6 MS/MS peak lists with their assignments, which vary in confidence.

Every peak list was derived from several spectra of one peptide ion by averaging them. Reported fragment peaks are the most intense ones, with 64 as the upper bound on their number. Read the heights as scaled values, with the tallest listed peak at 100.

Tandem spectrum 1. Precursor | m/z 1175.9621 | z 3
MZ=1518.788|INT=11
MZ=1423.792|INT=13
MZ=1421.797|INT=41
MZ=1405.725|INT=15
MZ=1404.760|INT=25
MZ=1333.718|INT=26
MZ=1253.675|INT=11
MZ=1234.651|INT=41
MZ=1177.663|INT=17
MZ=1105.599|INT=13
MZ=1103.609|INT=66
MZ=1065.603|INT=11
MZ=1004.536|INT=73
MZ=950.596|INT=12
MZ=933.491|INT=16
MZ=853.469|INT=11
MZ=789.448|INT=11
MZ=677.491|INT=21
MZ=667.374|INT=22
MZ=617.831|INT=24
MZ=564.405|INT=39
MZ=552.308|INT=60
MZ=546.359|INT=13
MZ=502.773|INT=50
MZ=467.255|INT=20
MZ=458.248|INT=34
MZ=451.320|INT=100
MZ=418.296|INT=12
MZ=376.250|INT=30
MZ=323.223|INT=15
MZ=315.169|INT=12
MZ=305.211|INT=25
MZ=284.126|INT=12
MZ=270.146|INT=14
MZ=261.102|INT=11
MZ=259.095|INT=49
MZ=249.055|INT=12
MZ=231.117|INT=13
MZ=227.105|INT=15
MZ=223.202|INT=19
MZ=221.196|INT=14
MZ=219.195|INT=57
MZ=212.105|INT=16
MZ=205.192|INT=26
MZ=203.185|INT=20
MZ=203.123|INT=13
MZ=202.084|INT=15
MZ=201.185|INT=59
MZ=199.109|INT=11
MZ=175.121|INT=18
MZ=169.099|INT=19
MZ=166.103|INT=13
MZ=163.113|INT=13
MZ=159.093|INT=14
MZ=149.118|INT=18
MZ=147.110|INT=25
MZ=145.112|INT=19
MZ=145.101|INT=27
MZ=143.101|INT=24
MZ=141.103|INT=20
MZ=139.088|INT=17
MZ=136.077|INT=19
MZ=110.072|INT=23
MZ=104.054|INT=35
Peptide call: [iTRAQ8plex]-AGLDAGSGAVMVALNSLN[Deamidated]GTPATSDSWLLK[iTRAQ8plex]
Certainty: 0.80
Other candidates: [iTRAQ8plex]-AGLDAGSGAVMVALN[Deamidated]SLNGTPATSDSWLLK[iTRAQ8plex] - 0.15
Protein: Periplasmic beta-glucosidase (bglX, P33363)
Labelled peaks under the best match:
MZ=1518.788|INT=11 unassigned
MZ=1423.792|INT=13 unassigned
MZ=1421.797|INT=41 y10
MZ=1405.725|INT=15 unassigned
MZ=1404.760|INT=25 b13
MZ=1333.718|INT=26 b12
MZ=1253.675|INT=11 unassigned
MZ=1234.651|INT=41 b11
MZ=1177.663|INT=17 unassigned
MZ=1105.599|INT=13 unassigned
MZ=1103.609|INT=66 b10
MZ=1065.603|INT=11 unassigned
MZ=1004.536|INT=73 b9
MZ=950.596|INT=12 y5
MZ=933.491|INT=16 b8
MZ=853.469|INT=11 unassigned
MZ=789.448|INT=11 b6
MZ=677.491|INT=21 y3
MZ=667.374|INT=22 unassigned
MZ=617.831|INT=24 unassigned
MZ=564.405|INT=39 y2
MZ=552.308|INT=60 unassigned
MZ=546.359|INT=13 b3
MZ=502.773|INT=50 unassigned
MZ=467.255|INT=20 unassigned
MZ=458.248|INT=34 unassigned
MZ=451.320|INT=100 y1
MZ=418.296|INT=12 unassigned
MZ=376.250|INT=30 b1
MZ=323.223|INT=15 unassigned
MZ=315.169|INT=12 LNS internal
MZ=305.211|INT=25 cleaved tag
MZ=284.126|INT=12 unassigned
MZ=270.146|INT=14 TPA internal
MZ=261.102|INT=11 unassigned
MZ=259.095|INT=49 unassigned
MZ=249.055|INT=12 unassigned
MZ=231.117|INT=13 unassigned
MZ=227.105|INT=15 unassigned
MZ=223.202|INT=19 unassigned
MZ=221.196|INT=14 unassigned
MZ=219.195|INT=57 unassigned
MZ=212.105|INT=16 unassigned
MZ=205.192|INT=26 unassigned
MZ=203.185|INT=20 unassigned
MZ=203.123|INT=13 unassigned
MZ=202.084|INT=15 GSG internal
MZ=201.185|INT=59 unassigned
MZ=199.109|INT=11 unassigned
MZ=175.121|INT=18 unassigned
MZ=169.099|INT=19 unassigned
MZ=166.103|INT=13 unassigned
MZ=163.113|INT=13 unassigned
MZ=159.093|INT=14 immonium W
MZ=149.118|INT=18 unassigned
MZ=147.110|INT=25 unassigned
MZ=145.112|INT=19 unassigned
MZ=145.101|INT=27 unassigned
MZ=143.101|INT=24 unassigned
MZ=141.103|INT=20 unassigned
MZ=139.088|INT=17 unassigned
MZ=136.077|INT=19 unassigned
MZ=110.072|INT=23 unassigned
MZ=104.054|INT=35 immonium M

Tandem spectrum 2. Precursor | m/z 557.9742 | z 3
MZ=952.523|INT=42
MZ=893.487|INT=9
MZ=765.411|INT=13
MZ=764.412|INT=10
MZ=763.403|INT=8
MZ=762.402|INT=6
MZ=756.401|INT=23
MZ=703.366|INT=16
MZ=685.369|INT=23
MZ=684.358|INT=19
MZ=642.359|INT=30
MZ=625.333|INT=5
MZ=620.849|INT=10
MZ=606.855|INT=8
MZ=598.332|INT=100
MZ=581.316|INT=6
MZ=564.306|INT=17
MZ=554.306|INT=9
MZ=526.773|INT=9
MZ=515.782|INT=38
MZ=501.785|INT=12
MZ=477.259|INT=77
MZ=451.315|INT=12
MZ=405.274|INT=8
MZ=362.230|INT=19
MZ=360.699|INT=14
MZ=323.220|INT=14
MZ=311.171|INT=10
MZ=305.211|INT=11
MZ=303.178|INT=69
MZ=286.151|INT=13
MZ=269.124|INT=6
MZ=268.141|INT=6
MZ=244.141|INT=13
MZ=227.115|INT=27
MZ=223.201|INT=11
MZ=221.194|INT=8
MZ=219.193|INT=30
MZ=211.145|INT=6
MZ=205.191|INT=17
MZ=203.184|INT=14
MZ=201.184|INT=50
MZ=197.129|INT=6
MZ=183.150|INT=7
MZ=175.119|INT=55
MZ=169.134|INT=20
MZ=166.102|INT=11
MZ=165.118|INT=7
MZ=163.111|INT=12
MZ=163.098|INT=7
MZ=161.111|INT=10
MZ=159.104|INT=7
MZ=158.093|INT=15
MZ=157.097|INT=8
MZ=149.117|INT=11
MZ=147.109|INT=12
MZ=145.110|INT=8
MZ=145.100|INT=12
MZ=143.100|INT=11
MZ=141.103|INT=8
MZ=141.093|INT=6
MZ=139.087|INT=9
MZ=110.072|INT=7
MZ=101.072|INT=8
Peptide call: [iTRAQ8plex]-GDSRPVNPLEQR
Certainty: 0.99
Other candidates: -
Protein: Bifunctional protein HldE (hldE, P76658)
Labelled peaks:
MZ=952.523|INT=42 y8
MZ=893.487|INT=9 unassigned
MZ=765.411|INT=13 unassigned
MZ=764.412|INT=10 unassigned
MZ=763.403|INT=8 unassigned
MZ=762.402|INT=6 unassigned
MZ=756.401|INT=23 y6
MZ=703.366|INT=16 b4-NH3
MZ=685.369|INT=23 b10^2
MZ=684.358|INT=19 unassigned
MZ=642.359|INT=30 y5
MZ=625.333|INT=5 y5-NH3
MZ=620.849|INT=10 b9^2
MZ=606.855|INT=8 unassigned
MZ=598.332|INT=100 y10^2
MZ=581.316|INT=6 unassigned
MZ=564.306|INT=17 unassigned
MZ=554.306|INT=9 unassigned
MZ=526.773|INT=9 unassigned
MZ=515.782|INT=38 b7^2
MZ=501.785|INT=12 unassigned
MZ=477.259|INT=77 b2
MZ=451.315|INT=12 unassigned
MZ=405.274|INT=8 unassigned
MZ=362.230|INT=19 b1
MZ=360.699|INT=14 b4^2
MZ=323.220|INT=14 unassigned
MZ=311.171|INT=10 PVN internal
MZ=305.211|INT=11 cleaved tag
MZ=303.178|INT=69 y2
MZ=286.151|INT=13 y2-NH3
MZ=269.124|INT=6 unassigned
MZ=268.141|INT=6 unassigned
MZ=244.141|INT=13 SR internal
MZ=227.115|INT=27 unassigned
MZ=223.201|INT=11 unassigned
MZ=221.194|INT=8 unassigned
MZ=219.193|INT=30 unassigned
MZ=211.145|INT=6 PL internal
MZ=205.191|INT=17 unassigned
MZ=203.184|INT=14 unassigned
MZ=201.184|INT=50 unassigned
MZ=197.129|INT=6 PV internal
MZ=183.150|INT=7 PL-CO internal
MZ=175.119|INT=55 y1
MZ=169.134|INT=20 PV-CO internal
MZ=166.102|INT=11 unassigned
MZ=165.118|INT=7 unassigned
MZ=163.111|INT=12 unassigned
MZ=163.098|INT=7 unassigned
MZ=161.111|INT=10 unassigned
MZ=159.104|INT=7 unassigned
MZ=158.093|INT=15 y1-NH3
MZ=157.097|INT=8 unassigned
MZ=149.117|INT=11 unassigned
MZ=147.109|INT=12 unassigned
MZ=145.110|INT=8 unassigned
MZ=145.100|INT=12 unassigned
MZ=143.100|INT=11 unassigned
MZ=141.103|INT=8 unassigned
MZ=141.093|INT=6 unassigned
MZ=139.087|INT=9 unassigned
MZ=110.072|INT=7 unassigned
MZ=101.072|INT=8 immonium Q

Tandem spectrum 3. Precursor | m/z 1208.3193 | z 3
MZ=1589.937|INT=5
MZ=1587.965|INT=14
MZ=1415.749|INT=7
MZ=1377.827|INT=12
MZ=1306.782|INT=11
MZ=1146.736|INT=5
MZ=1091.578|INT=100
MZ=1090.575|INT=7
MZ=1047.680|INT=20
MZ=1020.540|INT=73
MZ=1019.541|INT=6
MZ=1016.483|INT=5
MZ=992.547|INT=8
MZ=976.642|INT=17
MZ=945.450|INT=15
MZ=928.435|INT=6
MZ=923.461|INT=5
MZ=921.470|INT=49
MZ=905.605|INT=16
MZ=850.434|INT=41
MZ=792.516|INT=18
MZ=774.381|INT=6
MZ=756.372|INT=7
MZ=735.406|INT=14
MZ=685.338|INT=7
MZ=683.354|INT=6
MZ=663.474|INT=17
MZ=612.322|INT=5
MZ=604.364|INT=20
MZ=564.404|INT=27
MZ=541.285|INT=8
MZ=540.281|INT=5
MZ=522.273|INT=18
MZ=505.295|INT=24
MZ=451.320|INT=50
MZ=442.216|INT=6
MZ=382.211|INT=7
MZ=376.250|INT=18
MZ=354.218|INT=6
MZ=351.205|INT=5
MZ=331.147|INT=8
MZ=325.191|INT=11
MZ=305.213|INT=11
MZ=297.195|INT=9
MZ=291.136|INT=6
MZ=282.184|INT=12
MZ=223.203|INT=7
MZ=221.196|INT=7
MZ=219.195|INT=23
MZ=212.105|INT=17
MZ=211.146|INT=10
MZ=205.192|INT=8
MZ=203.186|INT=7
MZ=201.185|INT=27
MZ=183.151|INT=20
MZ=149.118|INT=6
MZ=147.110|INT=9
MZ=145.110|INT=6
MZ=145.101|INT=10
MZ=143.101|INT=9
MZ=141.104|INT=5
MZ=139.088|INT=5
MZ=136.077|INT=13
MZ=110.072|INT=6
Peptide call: [iTRAQ8plex]-AEVMDAVAPGGLGGTYAGNPIAC[Carbamidomethyl]VAALEVLK[iTRAQ8plex]
Certainty: 0.99
Other candidates: -
Protein: 4-aminobutyrate aminotransferase GabT (gabT, P22256)
Labelled peaks:
MZ=1589.937|INT=5 unassigned
MZ=1587.965|INT=14 y12
MZ=1415.749|INT=7 b12
MZ=1377.827|INT=12 y10
MZ=1306.782|INT=11 y9
MZ=1146.736|INT=5 y8
MZ=1091.578|INT=100 b8
MZ=1090.575|INT=7 unassigned
MZ=1047.680|INT=20 y7
MZ=1020.540|INT=73 b7
MZ=1019.541|INT=6 unassigned
MZ=1016.483|INT=5 unassigned
MZ=992.547|INT=8 a7
MZ=976.642|INT=17 y6
MZ=945.450|INT=15 unassigned
MZ=928.435|INT=6 unassigned
MZ=923.461|INT=5 unassigned
MZ=921.470|INT=49 b6
MZ=905.605|INT=16 y5
MZ=850.434|INT=41 b5
MZ=792.516|INT=18 y4
MZ=774.381|INT=6 unassigned
MZ=756.372|INT=7 unassigned
MZ=735.406|INT=14 b4
MZ=685.338|INT=7 unassigned
MZ=683.354|INT=6 unassigned
MZ=663.474|INT=17 y3
MZ=612.322|INT=5 PIAC[Carbamidomethyl]VA internal
MZ=604.364|INT=20 b3
MZ=564.404|INT=27 y2
MZ=541.285|INT=8 PIAC[Carbamidomethyl]V internal
MZ=540.281|INT=5 unassigned
MZ=522.273|INT=18 unassigned
MZ=505.295|INT=24 b2
MZ=451.320|INT=50 y1
MZ=442.216|INT=6 PIAC[Carbamidomethyl] internal
MZ=382.211|INT=7 GNPI internal
MZ=376.250|INT=18 b1
MZ=354.218|INT=6 unassigned
MZ=351.205|INT=5 unassigned
MZ=331.147|INT=8 AC[Carbamidomethyl]V internal
MZ=325.191|INT=11 NPI internal
MZ=305.213|INT=11 cleaved tag
MZ=297.195|INT=9 unassigned
MZ=291.136|INT=6 unassigned
MZ=282.184|INT=12 PIA internal
MZ=223.203|INT=7 unassigned
MZ=221.196|INT=7 unassigned
MZ=219.195|INT=23 unassigned
MZ=212.105|INT=17 NP internal
MZ=211.146|INT=10 PI internal
MZ=205.192|INT=8 unassigned
MZ=203.186|INT=7 unassigned
MZ=201.185|INT=27 unassigned
MZ=183.151|INT=20 PI-CO internal
MZ=149.118|INT=6 unassigned
MZ=147.110|INT=9 unassigned
MZ=145.110|INT=6 unassigned
MZ=145.101|INT=10 unassigned
MZ=143.101|INT=9 unassigned
MZ=141.104|INT=5 unassigned
MZ=139.088|INT=5 unassigned
MZ=136.077|INT=13 immonium Y
MZ=110.072|INT=6 unassigned

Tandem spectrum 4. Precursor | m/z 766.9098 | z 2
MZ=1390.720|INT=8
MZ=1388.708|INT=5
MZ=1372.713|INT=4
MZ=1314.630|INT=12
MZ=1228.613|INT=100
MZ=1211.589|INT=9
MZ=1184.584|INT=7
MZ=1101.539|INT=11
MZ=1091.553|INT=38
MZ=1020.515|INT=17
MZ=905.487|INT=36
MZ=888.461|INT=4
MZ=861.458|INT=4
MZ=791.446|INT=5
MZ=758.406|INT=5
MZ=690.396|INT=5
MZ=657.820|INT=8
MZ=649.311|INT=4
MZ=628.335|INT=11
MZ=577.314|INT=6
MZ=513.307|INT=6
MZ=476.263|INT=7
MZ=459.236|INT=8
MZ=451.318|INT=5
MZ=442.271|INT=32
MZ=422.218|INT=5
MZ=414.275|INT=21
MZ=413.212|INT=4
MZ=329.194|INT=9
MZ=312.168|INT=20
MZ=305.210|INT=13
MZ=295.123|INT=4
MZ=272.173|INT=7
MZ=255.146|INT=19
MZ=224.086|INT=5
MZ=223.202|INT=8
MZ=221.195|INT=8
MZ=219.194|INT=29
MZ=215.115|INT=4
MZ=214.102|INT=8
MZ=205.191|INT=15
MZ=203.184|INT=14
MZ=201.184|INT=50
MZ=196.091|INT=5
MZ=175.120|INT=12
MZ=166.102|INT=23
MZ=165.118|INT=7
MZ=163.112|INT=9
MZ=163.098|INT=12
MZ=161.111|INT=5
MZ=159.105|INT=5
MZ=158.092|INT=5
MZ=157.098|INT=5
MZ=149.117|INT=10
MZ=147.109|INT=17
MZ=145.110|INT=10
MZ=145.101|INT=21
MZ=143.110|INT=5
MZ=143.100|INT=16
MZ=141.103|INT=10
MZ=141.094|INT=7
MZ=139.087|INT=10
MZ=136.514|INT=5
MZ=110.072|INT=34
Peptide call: [iTRAQ8plex]-HADNTLTFGPR
Certainty: 0.99
Other candidates: -
Protein: Large ribosomal subunit protein uL6 (rplF, P0AG55)
Labelled peaks:
MZ=1390.720|INT=8 unassigned
MZ=1388.708|INT=5 unassigned
MZ=1372.713|INT=4 unassigned
MZ=1314.630|INT=12 unassigned
MZ=1228.613|INT=100 unassigned
MZ=1211.589|INT=9 unassigned
MZ=1184.584|INT=7 unassigned
MZ=1101.539|INT=11 unassigned
MZ=1091.553|INT=38 y10
MZ=1020.515|INT=17 y9
MZ=905.487|INT=36 y8
MZ=888.461|INT=4 y8-NH3
MZ=861.458|INT=4 unassigned
MZ=791.446|INT=5 y7
MZ=758.406|INT=5 parent-NH3^2
MZ=690.396|INT=5 y6
MZ=657.820|INT=8 unassigned
MZ=649.311|INT=4 unassigned
MZ=628.335|INT=11 b3
MZ=577.314|INT=6 y5
MZ=513.307|INT=6 b2
MZ=476.263|INT=7 y4
MZ=459.236|INT=8 y4-NH3
MZ=451.318|INT=5 unassigned
MZ=442.271|INT=32 b1
MZ=422.218|INT=5 b5^2
MZ=414.275|INT=21 a1
MZ=413.212|INT=4 b5-H2O^2
MZ=329.194|INT=9 y3
MZ=312.168|INT=20 y3-NH3
MZ=305.210|INT=13 cleaved tag
MZ=295.123|INT=4 unassigned
MZ=272.173|INT=7 y2
MZ=255.146|INT=19 y2-NH3
MZ=224.086|INT=5 unassigned
MZ=223.202|INT=8 unassigned
MZ=221.195|INT=8 unassigned
MZ=219.194|INT=29 unassigned
MZ=215.115|INT=4 unassigned
MZ=214.102|INT=8 unassigned
MZ=205.191|INT=15 unassigned
MZ=203.184|INT=14 unassigned
MZ=201.184|INT=50 unassigned
MZ=196.091|INT=5 unassigned
MZ=175.120|INT=12 y1
MZ=166.102|INT=23 unassigned
MZ=165.118|INT=7 unassigned
MZ=163.112|INT=9 unassigned
MZ=163.098|INT=12 unassigned
MZ=161.111|INT=5 unassigned
MZ=159.105|INT=5 unassigned
MZ=158.092|INT=5 y1-NH3
MZ=157.098|INT=5 unassigned
MZ=149.117|INT=10 unassigned
MZ=147.109|INT=17 unassigned
MZ=145.110|INT=10 unassigned
MZ=145.101|INT=21 unassigned
MZ=143.110|INT=5 unassigned
MZ=143.100|INT=16 unassigned
MZ=141.103|INT=10 unassigned
MZ=141.094|INT=7 unassigned
MZ=139.087|INT=10 unassigned
MZ=136.514|INT=5 unassigned
MZ=110.072|INT=34 immonium H

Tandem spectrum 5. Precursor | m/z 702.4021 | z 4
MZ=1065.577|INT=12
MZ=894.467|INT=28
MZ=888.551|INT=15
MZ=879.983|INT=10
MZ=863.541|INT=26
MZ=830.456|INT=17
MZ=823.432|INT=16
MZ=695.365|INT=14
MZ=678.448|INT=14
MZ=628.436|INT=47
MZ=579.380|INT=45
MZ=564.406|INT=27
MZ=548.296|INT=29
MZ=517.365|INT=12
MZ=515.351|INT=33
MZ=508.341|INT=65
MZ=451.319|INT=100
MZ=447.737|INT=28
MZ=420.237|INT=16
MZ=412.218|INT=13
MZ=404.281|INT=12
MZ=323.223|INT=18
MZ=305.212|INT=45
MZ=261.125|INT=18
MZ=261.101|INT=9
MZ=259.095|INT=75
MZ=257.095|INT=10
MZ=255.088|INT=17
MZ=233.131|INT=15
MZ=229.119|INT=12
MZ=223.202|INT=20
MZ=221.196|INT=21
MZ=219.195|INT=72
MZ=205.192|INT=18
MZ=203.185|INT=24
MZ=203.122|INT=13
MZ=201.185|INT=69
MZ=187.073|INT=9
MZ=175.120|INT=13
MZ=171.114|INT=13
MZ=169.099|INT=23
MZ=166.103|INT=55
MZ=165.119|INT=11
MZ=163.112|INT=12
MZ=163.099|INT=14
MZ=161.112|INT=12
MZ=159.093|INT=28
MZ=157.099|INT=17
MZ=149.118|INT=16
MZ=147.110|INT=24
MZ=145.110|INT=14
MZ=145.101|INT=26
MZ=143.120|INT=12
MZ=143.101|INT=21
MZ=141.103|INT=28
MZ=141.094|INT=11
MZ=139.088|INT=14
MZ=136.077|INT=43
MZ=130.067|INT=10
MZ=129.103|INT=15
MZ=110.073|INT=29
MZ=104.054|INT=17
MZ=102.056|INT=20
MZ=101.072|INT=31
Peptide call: [iTRAQ8plex]-DAGFQAFADK[iTRAQ8plex]VLDAAVAGK[iTRAQ8plex]
Certainty: 0.99
Other candidates: -
Protein: Elongation factor Ts (tsf, P0A6P1)
Labelled peaks:
MZ=1065.577|INT=12 unassigned
MZ=894.467|INT=28 b6
MZ=888.551|INT=15 unassigned
MZ=879.983|INT=10 b11^2
MZ=863.541|INT=26 unassigned
MZ=830.456|INT=17 b10^2
MZ=823.432|INT=16 b5
MZ=695.365|INT=14 b4
MZ=678.448|INT=14 y4
MZ=628.436|INT=47 unassigned
MZ=579.380|INT=45 y3
MZ=564.406|INT=27 unassigned
MZ=548.296|INT=29 b3
MZ=517.365|INT=12 unassigned
MZ=515.351|INT=33 unassigned
MZ=508.341|INT=65 y2
MZ=451.319|INT=100 y1
MZ=447.737|INT=28 unassigned
MZ=420.237|INT=16 b1
MZ=412.218|INT=13 unassigned
MZ=404.281|INT=12 unassigned
MZ=323.223|INT=18 unassigned
MZ=305.212|INT=45 cleaved tag
MZ=261.125|INT=18 unassigned
MZ=261.101|INT=9 unassigned
MZ=259.095|INT=75 unassigned
MZ=257.095|INT=10 unassigned
MZ=255.088|INT=17 unassigned
MZ=233.131|INT=15 unassigned
MZ=229.119|INT=12 unassigned
MZ=223.202|INT=20 unassigned
MZ=221.196|INT=21 unassigned
MZ=219.195|INT=72 unassigned
MZ=205.192|INT=18 unassigned
MZ=203.185|INT=24 unassigned
MZ=203.122|INT=13 unassigned
MZ=201.185|INT=69 unassigned
MZ=187.073|INT=9 unassigned
MZ=175.120|INT=13 unassigned
MZ=171.114|INT=13 unassigned
MZ=169.099|INT=23 unassigned
MZ=166.103|INT=55 unassigned
MZ=165.119|INT=11 unassigned
MZ=163.112|INT=12 unassigned
MZ=163.099|INT=14 unassigned
MZ=161.112|INT=12 unassigned
MZ=159.093|INT=28 unassigned
MZ=157.099|INT=17 unassigned
MZ=149.118|INT=16 unassigned
MZ=147.110|INT=24 unassigned
MZ=145.110|INT=14 unassigned
MZ=145.101|INT=26 unassigned
MZ=143.120|INT=12 unassigned
MZ=143.101|INT=21 unassigned
MZ=141.103|INT=28 unassigned
MZ=141.094|INT=11 unassigned
MZ=139.088|INT=14 unassigned
MZ=136.077|INT=43 unassigned
MZ=130.067|INT=10 unassigned
MZ=129.103|INT=15 unassigned
MZ=110.073|INT=29 unassigned
MZ=104.054|INT=17 unassigned
MZ=102.056|INT=20 unassigned
MZ=101.072|INT=31 immonium Q

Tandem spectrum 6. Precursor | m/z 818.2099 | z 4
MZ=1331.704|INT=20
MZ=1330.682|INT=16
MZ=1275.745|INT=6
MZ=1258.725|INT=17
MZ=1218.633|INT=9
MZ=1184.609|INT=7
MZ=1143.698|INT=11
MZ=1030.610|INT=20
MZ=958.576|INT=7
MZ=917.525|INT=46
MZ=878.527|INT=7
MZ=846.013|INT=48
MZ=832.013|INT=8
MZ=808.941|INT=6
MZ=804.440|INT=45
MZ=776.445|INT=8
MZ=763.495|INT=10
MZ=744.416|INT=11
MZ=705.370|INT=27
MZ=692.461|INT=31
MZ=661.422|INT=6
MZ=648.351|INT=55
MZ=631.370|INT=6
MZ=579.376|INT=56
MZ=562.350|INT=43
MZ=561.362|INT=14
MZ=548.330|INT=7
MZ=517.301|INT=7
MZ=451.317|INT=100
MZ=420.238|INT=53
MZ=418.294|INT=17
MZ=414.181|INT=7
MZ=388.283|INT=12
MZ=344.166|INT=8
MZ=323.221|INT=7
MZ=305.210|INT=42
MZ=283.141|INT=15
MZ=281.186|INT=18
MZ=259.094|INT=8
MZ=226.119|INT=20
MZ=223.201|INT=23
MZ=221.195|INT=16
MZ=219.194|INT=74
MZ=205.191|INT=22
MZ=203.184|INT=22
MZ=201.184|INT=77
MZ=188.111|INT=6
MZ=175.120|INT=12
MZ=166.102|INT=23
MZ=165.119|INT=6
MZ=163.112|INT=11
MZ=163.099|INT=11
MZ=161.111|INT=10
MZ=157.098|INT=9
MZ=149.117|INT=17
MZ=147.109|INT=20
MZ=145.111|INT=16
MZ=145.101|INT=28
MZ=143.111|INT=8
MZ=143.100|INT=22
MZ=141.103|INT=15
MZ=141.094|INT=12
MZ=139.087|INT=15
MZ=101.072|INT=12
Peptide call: [iTRAQ8plex]-DIN[Deamidated]GVLLLDK[iTRAQ8plex]PQGMSSNDALQK[iTRAQ8plex]
Certainty: 0.99
Other candidates: -
Protein: tRNA pseudouridine synthase B (truB, P60340)
Labelled peaks:
MZ=1331.704|INT=20 unassigned
MZ=1330.682|INT=16 unassigned
MZ=1275.745|INT=6 unassigned
MZ=1258.725|INT=17 b9
MZ=1218.633|INT=9 unassigned
MZ=1184.609|INT=7 unassigned
MZ=1143.698|INT=11 b8
MZ=1030.610|INT=20 b7
MZ=958.576|INT=7 b12^2
MZ=917.525|INT=46 b6
MZ=878.527|INT=7 y5
MZ=846.013|INT=48 b10^2
MZ=832.013|INT=8 unassigned
MZ=808.941|INT=6 unassigned
MZ=804.440|INT=45 b5
MZ=776.445|INT=8 a5
MZ=763.495|INT=10 y4
MZ=744.416|INT=11 unassigned
MZ=705.370|INT=27 b4
MZ=692.461|INT=31 y3
MZ=661.422|INT=6 LDK[iTRAQ8plex] internal
MZ=648.351|INT=55 b3
MZ=631.370|INT=6 unassigned
MZ=579.376|INT=56 y2
MZ=562.350|INT=43 y2-NH3
MZ=561.362|INT=14 y2-H2O
MZ=548.330|INT=7 DK[iTRAQ8plex] internal
MZ=517.301|INT=7 unassigned
MZ=451.317|INT=100 y1
MZ=420.238|INT=53 b1
MZ=418.294|INT=17 unassigned
MZ=414.181|INT=7 PQGM internal
MZ=388.283|INT=12 unassigned
MZ=344.166|INT=8 unassigned
MZ=323.221|INT=7 unassigned
MZ=305.210|INT=42 cleaved tag
MZ=283.141|INT=15 PQG internal
MZ=281.186|INT=18 unassigned
MZ=259.094|INT=8 unassigned
MZ=226.119|INT=20 PQ internal
MZ=223.201|INT=23 unassigned
MZ=221.195|INT=16 unassigned
MZ=219.194|INT=74 unassigned
MZ=205.191|INT=22 unassigned
MZ=203.184|INT=22 unassigned
MZ=201.184|INT=77 unassigned
MZ=188.111|INT=6 unassigned
MZ=175.120|INT=12 unassigned
MZ=166.102|INT=23 unassigned
MZ=165.119|INT=6 unassigned
MZ=163.112|INT=11 unassigned
MZ=163.099|INT=11 unassigned
MZ=161.111|INT=10 unassigned
MZ=157.098|INT=9 GV internal
MZ=149.117|INT=17 unassigned
MZ=147.109|INT=20 unassigned
MZ=145.111|INT=16 unassigned
MZ=145.101|INT=28 unassigned
MZ=143.111|INT=8 unassigned
MZ=143.100|INT=22 unassigned
MZ=141.103|INT=15 unassigned
MZ=141.094|INT=12 unassigned
MZ=139.087|INT=15 unassigned
MZ=101.072|INT=12 immonium Q

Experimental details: Organism: Escherichia coli. Fragmentation type: HCD.